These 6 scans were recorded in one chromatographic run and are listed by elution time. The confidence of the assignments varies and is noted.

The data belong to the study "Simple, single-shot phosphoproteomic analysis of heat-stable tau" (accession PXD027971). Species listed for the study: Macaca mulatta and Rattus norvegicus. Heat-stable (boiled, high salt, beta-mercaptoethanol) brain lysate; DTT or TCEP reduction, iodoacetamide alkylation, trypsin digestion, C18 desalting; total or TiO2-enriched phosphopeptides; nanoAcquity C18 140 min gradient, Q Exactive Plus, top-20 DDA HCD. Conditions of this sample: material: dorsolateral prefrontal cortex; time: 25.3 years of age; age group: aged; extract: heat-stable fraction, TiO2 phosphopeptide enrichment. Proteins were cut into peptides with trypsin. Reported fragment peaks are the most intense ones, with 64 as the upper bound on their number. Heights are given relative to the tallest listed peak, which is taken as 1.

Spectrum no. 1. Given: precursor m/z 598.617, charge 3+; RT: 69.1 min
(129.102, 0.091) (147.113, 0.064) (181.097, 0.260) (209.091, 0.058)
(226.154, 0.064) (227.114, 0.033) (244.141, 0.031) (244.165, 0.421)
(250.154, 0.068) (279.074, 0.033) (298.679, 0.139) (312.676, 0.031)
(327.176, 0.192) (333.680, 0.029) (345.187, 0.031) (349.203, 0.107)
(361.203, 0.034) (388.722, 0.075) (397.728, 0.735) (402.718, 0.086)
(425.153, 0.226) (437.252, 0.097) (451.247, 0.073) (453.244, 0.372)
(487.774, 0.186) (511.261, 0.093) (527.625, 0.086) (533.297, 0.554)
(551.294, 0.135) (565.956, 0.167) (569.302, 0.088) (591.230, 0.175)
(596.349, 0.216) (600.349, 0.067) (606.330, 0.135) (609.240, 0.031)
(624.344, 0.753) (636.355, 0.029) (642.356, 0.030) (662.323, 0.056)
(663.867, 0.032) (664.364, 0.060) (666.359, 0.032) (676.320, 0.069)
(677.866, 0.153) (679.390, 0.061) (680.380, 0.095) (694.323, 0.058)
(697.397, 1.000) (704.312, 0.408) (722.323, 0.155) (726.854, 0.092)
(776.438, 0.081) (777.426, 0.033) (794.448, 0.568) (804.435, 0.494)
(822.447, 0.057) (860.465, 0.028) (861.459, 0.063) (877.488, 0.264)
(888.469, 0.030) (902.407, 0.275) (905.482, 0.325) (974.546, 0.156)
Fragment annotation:
129.102	y1-18
147.113	y1
226.154	y2-18
227.114	b2-17
244.141	b2
244.165	y2
279.074	int(T[Phospho]P)
312.676	b6-98^2+
327.176	b3-98
349.203	y6^2+
361.203	b7-98^2+
388.722	y7-18^2+
397.728	y7^2+
425.153	b3
487.774	y9-98^2+
511.261	b5-98
551.294	int(PPARE)
565.956	precursor-98^3+
591.230	b5-18
600.349	y5
609.240	b5
624.344	b6-98
636.355	y12-98^2+
662.323	b12-98^2+
679.390	y6-18
680.380	y6-17
694.323	a6
697.397	y6
704.312	b6-18
722.323	b6
726.854	b13-98^2+
776.438	y7-18
777.426	y7-17
794.448	y7
877.488	y8-98
902.407	b8-98
974.546	y9-98
Interpretation: SRT[Phospho]PSLPT[Phospho]PPAREPK
ID confidence: probable
Backbone bonds with an ion: 9 of 14

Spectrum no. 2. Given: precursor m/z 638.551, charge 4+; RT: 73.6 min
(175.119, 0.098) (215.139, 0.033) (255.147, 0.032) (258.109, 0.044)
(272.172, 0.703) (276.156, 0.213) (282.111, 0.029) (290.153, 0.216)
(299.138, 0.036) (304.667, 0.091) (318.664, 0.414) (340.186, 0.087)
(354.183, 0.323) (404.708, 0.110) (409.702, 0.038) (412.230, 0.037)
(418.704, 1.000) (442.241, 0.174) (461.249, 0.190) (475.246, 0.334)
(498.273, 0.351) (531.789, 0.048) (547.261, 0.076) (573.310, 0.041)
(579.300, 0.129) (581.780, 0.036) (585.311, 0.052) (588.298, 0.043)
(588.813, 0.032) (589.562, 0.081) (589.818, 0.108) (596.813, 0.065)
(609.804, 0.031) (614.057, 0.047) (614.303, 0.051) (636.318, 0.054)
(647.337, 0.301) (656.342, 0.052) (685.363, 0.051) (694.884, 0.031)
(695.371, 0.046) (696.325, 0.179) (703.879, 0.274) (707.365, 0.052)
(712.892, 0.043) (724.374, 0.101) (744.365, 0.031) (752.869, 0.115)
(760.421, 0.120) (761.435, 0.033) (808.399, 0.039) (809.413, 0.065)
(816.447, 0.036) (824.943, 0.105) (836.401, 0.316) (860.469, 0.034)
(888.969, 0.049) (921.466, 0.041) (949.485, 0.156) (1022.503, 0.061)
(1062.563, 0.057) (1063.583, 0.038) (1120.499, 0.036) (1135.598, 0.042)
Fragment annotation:
175.119	y1
215.139	int(IT)
255.147	y2-17
258.109	int(GAE)
272.172	y2
290.153	b5^2+
318.664	b6^2+
354.183	b7^2+
409.702	b8-18^2+
412.230	y4-98
418.704	b8^2+
442.241	b4
475.246	b9^2+
498.273	y10-98^2+
531.789	b10^2+
547.261	y10^2+
573.310	b11-18^2+
579.300	b5
614.057	precursor-98^4+
614.303	precursor-98^4+ M+1
636.318	b6
685.363	y7-98
696.325	y13-98^2+
707.365	b7
752.869	y14-98^2+
809.413	y15-98^2+
836.401	b8
949.485	b9
1062.563	b10
Interpretation: ARVDHGAEIITQS[Phospho]PGRSSVAS[Phospho]PR
ID confidence: favoured
Other possibilities: ARVDHGAEIIT[Phospho]QSPGRSSVAS[Phospho]PR, outside chance

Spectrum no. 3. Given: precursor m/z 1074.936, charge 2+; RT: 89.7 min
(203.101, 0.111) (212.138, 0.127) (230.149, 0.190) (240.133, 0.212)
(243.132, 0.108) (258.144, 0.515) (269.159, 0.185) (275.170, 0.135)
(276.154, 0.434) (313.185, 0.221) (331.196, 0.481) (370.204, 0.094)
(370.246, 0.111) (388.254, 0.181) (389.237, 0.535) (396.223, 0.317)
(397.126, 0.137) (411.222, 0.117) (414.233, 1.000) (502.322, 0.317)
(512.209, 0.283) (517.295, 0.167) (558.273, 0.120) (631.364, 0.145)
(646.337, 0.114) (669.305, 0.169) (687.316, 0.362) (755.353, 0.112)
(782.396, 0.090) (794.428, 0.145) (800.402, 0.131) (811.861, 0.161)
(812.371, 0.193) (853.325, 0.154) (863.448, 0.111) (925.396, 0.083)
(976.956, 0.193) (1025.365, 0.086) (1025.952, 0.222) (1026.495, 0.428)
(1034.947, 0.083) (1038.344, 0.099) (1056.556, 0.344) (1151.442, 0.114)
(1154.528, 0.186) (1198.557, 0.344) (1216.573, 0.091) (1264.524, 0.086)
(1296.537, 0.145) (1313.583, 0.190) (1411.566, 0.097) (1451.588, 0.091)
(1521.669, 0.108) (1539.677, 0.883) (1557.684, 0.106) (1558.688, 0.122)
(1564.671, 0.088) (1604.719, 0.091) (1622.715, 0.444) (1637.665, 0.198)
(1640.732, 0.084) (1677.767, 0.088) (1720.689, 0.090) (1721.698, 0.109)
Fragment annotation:
203.101	b2
212.138	int(TK-18)
230.149	int(TK)
243.132	int(EI)
258.144	y2-18
276.154	y2
313.185	b3-18
331.196	b3
389.237	y3
414.233	b4-98
502.322	y4
512.209	b4
631.364	y5
755.353	b7-98
794.428	y6
812.371	b8-98
853.325	b7
863.448	y7-98
1025.952	precursor-98^2+
1198.557	y10-98
1296.537	y10
1313.583	y11-98
1411.566	y11
1539.677	y13-98
1637.665	y13
1720.689	y14-98
1721.698	y14-98 M+1
Interpretation: TTKT[Phospho]PEDGDYS[Phospho]YEIIEK
ID confidence: secure
Backbone bonds with an ion: 10 of 16

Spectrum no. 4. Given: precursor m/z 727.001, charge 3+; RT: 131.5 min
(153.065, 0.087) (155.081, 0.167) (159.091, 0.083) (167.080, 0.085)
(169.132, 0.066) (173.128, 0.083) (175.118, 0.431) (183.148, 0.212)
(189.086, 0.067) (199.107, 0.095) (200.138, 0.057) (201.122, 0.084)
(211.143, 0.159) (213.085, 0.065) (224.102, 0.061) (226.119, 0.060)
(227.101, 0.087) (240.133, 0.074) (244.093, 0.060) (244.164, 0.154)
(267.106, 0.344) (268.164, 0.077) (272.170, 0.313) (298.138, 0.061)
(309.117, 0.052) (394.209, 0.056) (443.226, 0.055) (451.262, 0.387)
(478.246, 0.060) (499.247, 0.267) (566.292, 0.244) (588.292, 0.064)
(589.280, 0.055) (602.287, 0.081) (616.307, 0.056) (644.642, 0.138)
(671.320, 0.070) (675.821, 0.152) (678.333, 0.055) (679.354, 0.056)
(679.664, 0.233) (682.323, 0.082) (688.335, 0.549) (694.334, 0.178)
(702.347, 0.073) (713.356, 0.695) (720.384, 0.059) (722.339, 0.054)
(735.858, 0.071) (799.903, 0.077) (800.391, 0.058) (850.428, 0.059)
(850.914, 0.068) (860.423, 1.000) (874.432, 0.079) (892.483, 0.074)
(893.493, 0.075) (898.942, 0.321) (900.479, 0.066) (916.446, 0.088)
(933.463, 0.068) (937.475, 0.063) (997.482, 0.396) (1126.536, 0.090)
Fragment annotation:
175.118	y1
199.107	int(PT)
267.106	int(EH)
451.262	y3
478.246	b10-98^2+
499.247	y7^2+
566.292	y4
671.320	y10^2+
694.334	precursor-98^3+
713.356	y5
735.858	y11^2+
799.903	y12^2+
850.428	y13^2+
860.423	y6
898.942	y14^2+
933.463	y15-98^2+
997.482	y7
1126.536	y8
Interpretation: GGTS[Phospho]PTKESKEHFFDLYR
ID confidence: probable
Backbone bonds with an ion: 12 of 17

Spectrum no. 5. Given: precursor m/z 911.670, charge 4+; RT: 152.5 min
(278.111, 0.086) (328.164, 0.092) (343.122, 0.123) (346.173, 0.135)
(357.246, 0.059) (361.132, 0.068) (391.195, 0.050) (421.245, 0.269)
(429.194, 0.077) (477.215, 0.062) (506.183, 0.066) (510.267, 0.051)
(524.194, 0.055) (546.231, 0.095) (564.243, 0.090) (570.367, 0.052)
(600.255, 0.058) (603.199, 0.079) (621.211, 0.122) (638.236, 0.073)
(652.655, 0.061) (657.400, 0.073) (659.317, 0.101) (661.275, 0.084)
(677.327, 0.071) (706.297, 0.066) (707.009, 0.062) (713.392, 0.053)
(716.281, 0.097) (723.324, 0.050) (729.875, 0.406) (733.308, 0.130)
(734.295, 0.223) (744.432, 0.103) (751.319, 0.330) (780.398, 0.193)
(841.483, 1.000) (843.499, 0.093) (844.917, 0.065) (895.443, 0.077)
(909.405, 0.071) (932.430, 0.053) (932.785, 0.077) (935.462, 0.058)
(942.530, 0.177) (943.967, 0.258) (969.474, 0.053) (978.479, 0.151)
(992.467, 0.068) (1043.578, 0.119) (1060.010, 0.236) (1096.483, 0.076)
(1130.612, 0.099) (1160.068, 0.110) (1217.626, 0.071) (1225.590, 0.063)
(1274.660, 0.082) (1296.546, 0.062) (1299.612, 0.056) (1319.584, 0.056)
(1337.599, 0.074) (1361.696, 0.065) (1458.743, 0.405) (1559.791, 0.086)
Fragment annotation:
278.111	int(YN)
328.164	int(PTF-18)
343.122	b4-18
346.173	int(PTF)
357.246	y3
361.132	b4
391.195	int(YNL)
421.245	y8^2+
429.194	int(PTET)
477.215	int(PTFM)
506.183	b5-18
524.194	b5
564.243	int(PTFMS)
570.367	y5
621.211	b6-17
638.236	b6
657.400	y6
677.327	int(PTFMSL)
723.324	a7
729.875	y15^2+
733.308	b7-18
734.295	b7-17
744.432	y7
751.319	b7
780.398	y16^2+
841.483	y8
844.917	y17^2+
895.443	y18^2+
935.462	y19-17^2+
942.530	y9
943.967	y19^2+
978.479	y20-98^2+
1043.578	y10
1060.010	y21-98^2+
1096.483	b10
1130.612	y11
1160.068	y23-98^2+
1225.590	y24-98^2+
1274.660	y13
1296.546	b12-18
1361.696	y14
1458.743	y15
1559.791	y16
Interpretation: SGSEYNLPTFMSLYS[Phospho]PTETPSGSSTTPSSGRPLK
ID confidence: secure
Backbone bonds with an ion: 20 of 33

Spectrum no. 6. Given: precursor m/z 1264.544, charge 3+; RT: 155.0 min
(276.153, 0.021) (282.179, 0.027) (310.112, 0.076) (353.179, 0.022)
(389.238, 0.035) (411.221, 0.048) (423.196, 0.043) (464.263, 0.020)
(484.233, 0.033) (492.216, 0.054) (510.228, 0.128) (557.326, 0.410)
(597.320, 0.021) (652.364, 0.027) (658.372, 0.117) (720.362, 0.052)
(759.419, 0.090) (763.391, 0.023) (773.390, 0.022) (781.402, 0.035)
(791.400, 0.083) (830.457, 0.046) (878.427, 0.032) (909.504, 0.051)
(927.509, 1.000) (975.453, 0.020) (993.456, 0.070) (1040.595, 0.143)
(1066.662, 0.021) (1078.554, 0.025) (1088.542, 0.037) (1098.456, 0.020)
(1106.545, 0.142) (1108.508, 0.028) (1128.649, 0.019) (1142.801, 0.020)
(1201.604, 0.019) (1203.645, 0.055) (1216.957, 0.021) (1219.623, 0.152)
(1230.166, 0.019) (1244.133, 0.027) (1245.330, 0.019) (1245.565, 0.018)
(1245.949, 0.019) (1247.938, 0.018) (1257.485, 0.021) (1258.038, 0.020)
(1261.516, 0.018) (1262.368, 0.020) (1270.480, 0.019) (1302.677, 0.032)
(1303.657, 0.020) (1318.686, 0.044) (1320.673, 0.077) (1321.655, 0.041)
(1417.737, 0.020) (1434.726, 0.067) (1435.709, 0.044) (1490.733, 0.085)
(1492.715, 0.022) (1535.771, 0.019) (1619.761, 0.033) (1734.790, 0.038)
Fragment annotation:
276.153	y2
282.179	int(PLA)
310.112	b3
389.238	y3
411.221	int(PALE)
423.196	b4
464.263	y9^2+
492.216	b5-18
510.228	b5
557.326	y5
597.320	int(PLASDI)
658.372	y6
720.362	b7
759.419	y7
773.390	b8-18
791.400	b8
830.457	y8
878.427	b9
909.504	y9-18
927.509	y9
975.453	b10-18
993.456	b10
1040.595	y10
1106.545	b11
1201.604	b12-18
1203.645	y11
1219.623	b12
1318.686	y12
1320.673	b13
1434.726	b14
1490.733	y14
1535.771	b15
1619.761	y15
1734.790	y16
Interpretation: GHDLSPLASDILTNTS[Phospho]GS[Phospho]MDEGDDYLPATTPALEK
ID confidence: favoured
Other possibilities: GHDLSPLASDILTNT[Phospho]S[Phospho]GSMDEGDDYLPATTPALEK, outside chance; GHDLSPLASDILTNT[Phospho]SGS[Phospho]MDEGDDYLPATTPALEK, outside chance